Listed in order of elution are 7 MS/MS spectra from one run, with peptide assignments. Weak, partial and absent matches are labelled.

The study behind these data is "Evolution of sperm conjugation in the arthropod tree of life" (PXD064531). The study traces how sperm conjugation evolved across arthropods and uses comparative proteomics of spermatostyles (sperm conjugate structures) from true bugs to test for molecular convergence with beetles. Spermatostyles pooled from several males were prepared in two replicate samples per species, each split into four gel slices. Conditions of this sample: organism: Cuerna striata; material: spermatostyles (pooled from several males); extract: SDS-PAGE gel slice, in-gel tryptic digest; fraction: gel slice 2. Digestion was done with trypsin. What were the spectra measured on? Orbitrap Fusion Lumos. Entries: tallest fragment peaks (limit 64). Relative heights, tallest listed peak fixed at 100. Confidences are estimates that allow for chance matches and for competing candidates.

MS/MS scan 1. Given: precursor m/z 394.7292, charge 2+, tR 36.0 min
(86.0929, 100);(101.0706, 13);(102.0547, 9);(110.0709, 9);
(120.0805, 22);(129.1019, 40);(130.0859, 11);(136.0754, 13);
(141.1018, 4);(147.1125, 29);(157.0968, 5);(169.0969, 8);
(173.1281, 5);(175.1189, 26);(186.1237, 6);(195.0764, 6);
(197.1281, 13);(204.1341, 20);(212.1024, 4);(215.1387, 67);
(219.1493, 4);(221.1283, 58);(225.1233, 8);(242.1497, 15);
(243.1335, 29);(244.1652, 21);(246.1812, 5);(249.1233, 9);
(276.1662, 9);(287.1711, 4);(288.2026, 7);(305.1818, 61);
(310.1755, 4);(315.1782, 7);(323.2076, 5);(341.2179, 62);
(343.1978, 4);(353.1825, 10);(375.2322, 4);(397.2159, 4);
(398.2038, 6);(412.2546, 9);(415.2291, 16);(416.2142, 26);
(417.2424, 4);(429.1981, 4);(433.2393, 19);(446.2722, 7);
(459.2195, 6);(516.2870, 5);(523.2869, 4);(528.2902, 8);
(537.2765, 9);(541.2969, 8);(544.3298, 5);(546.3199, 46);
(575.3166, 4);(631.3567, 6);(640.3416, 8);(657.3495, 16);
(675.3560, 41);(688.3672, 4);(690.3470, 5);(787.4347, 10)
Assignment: LEIQTGK
Match probability: 98%
Molecular formula: C34H61N9O12; Share of listed intensity explained: 42%; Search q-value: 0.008
Explained peaks:
101.0706	immonium Q
102.0547	immonium E
129.1019	y1-H2O+
130.0859	y1-NH3+
147.1125	y1+
186.1237	y2-H2O+
204.1341	y2+
215.1387	a2+
225.1233	b2-H2O+
243.1335	b2+
287.1711	y3-H2O+
305.1818	y3+
343.1978	internal IQT
415.2291	y4-H2O+
416.2142	y4-NH3+
433.2393	y4+
546.3199	y5+
657.3495	y6-H2O+
Another precursor seems to contribute: TFEAPPK, 2+, precursor 395.21. Ions: y2+ 244.1652, b2+ 249.1233, y3+ 341.2179, y4+ 412.2546, y5+ 541.2969, y6+ 688.3672

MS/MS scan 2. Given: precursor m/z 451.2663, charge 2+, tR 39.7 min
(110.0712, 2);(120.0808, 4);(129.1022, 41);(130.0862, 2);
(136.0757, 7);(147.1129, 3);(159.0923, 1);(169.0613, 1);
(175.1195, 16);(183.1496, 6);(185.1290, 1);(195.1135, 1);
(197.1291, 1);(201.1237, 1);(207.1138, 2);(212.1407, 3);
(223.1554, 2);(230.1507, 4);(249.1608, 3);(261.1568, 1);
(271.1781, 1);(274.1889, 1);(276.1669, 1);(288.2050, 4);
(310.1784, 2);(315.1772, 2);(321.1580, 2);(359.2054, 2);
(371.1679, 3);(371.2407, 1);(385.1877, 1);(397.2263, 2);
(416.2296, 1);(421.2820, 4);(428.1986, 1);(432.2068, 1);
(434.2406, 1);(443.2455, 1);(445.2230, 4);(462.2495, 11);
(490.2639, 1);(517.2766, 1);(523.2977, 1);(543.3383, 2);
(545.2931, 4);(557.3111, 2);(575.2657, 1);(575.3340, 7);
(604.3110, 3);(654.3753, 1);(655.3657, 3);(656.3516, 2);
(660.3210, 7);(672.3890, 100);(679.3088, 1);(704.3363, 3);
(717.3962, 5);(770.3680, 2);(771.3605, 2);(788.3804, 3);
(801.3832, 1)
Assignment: TKPIWTR
Match probability: 90%
Molecular formula: C42H68N12O10; Share of listed intensity explained: 52%; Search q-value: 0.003
Explained peaks:
159.0923	immonium W
175.1195	y1+
212.1407	b2-H2O+
230.1507	b2+
276.1669	y2+
310.1784	b3-NH3+
397.2263	internal PIW
445.2230	y3-NH3+
462.2495	y3+
575.3340	y4+
654.3753	y5-H2O+
655.3657	y5-NH3+
672.3890	y5+

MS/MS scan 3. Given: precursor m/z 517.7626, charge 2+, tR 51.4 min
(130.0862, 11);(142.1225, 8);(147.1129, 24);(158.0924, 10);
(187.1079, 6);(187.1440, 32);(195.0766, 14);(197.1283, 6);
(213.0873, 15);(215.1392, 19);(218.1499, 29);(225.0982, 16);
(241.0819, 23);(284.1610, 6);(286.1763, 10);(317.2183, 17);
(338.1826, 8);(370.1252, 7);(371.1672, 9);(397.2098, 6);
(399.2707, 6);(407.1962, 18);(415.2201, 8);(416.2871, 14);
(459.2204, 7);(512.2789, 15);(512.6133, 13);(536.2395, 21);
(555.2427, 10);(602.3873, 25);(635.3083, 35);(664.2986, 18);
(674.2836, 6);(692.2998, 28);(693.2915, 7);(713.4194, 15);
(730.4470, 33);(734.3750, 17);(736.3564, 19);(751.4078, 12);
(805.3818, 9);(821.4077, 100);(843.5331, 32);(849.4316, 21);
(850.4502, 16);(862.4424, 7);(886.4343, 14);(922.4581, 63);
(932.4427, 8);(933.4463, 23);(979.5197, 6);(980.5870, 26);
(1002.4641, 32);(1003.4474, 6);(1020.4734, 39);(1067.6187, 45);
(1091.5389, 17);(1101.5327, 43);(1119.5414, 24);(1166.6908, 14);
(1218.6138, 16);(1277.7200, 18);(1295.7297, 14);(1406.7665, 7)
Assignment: NALEETMVK
Match probability: 65%
Explained peaks:
130.0862	y1-NH3+
147.1129	y1+
158.0924	a2+
736.3564	y6+
849.4316	y7+
Another precursor seems to contribute: QEEVSHIQSVVVAK, 3+, precursor 518.28. Ions: y2+ 218.1499, y3+ 317.2183, y4+ 416.2871, y6+ 602.3873, y7+ 730.4470, y8+ 843.5331, y9+ 980.5870, y10+ 1067.6187, y11+ 1166.6908, y12+ 1295.7297

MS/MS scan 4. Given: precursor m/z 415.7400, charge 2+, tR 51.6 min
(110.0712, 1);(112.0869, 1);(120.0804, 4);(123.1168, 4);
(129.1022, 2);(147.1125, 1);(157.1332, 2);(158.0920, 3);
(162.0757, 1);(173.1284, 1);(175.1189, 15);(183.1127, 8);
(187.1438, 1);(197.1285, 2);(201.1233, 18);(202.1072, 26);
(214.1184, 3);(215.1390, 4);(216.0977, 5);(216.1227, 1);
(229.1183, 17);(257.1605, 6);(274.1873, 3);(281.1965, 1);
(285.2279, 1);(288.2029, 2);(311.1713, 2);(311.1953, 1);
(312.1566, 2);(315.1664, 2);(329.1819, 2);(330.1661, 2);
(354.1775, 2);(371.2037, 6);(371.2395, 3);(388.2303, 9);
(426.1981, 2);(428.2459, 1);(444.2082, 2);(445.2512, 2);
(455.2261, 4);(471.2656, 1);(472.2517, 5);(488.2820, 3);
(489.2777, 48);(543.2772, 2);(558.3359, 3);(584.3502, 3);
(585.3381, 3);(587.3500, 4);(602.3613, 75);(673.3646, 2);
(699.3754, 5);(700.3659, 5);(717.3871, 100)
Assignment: IDITNVR
Match probability: 98%
Molecular formula: C35H63N11O12; Share of listed intensity explained: 80%; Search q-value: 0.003
Explained peaks:
112.0869	immonium R-NH3
158.0920	y1-NH3+
175.1189	y1+
187.1438	internal IT-CO
197.1285	internal IT-H2O
201.1233	a2+
214.1184	internal NV
215.1390	internal IT
216.0977	internal TN
229.1183	b2+
257.1605	y2-NH3+
274.1873	y2+
311.1713	internal ITN-H2O
312.1566	internal DIT-H2O
315.1664	internal TNV
329.1819	internal ITN
330.1661	internal DIT
371.2037	y3-NH3+
388.2303	y3+
444.2082	internal DITN
471.2656	y4-H2O+
472.2517	y4-NH3+
489.2777	y4+
584.3502	y5-H2O+
585.3381	y5-NH3+
602.3613	y5+
699.3754	y6-H2O+
700.3659	y6-NH3+
717.3871	y6+

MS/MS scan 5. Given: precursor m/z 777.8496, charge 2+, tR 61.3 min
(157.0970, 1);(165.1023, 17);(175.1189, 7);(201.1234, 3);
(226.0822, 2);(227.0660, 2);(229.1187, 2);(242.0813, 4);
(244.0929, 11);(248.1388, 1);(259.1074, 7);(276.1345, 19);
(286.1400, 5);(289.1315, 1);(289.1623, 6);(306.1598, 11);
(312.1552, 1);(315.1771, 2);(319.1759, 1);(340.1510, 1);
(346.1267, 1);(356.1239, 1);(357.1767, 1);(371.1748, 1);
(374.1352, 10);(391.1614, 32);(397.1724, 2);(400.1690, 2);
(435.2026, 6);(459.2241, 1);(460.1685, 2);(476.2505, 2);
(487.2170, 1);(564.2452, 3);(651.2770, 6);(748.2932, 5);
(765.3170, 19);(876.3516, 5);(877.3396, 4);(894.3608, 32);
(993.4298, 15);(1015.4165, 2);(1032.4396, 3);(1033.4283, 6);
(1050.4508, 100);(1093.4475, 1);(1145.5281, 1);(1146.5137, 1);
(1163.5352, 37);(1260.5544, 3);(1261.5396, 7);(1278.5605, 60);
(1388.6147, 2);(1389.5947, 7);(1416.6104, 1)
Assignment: no reliable match
Seems to contain ions of: FQDIGVENSEEMR, 2+, precursor 777.35. Ions: y1+ 175.1189, b2+ 276.1345, y2+ 306.1598, b3+ 391.1614, y3+ 435.2026, y4+ 564.2452, y5+ 651.2770, y6+ 765.3170, y7+ 894.3608, y8+ 993.4298, y9+ 1050.4508, y10+ 1163.5352, y11+ 1278.5605

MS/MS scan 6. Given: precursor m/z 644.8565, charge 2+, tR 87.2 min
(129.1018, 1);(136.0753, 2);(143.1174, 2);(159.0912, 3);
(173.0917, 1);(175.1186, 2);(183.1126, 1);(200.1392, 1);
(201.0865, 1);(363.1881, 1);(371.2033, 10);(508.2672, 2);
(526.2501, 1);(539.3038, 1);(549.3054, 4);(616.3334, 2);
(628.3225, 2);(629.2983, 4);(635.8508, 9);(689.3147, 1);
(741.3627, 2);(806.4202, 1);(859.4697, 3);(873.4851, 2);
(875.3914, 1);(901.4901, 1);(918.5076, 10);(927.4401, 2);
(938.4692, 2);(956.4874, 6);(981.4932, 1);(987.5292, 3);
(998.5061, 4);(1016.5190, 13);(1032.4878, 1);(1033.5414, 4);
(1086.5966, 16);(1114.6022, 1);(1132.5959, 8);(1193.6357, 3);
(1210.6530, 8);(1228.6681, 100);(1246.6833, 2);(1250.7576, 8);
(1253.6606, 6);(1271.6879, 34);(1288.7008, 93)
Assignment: unknown

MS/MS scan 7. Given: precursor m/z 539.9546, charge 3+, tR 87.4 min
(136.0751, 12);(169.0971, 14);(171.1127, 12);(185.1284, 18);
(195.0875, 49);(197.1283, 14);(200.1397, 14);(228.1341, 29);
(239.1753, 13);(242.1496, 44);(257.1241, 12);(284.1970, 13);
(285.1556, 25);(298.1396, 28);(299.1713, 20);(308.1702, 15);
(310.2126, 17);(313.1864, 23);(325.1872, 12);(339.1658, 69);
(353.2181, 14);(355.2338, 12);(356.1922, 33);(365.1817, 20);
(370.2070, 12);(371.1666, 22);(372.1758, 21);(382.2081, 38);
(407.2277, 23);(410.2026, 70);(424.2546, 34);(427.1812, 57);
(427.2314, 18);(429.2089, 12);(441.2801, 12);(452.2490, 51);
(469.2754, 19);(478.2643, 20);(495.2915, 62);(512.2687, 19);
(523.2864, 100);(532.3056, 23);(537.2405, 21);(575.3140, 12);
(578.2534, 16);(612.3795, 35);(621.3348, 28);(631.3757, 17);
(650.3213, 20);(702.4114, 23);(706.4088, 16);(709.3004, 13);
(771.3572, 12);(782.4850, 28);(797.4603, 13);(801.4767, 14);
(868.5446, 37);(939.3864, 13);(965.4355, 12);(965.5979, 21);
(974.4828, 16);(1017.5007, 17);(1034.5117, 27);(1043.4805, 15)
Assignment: none found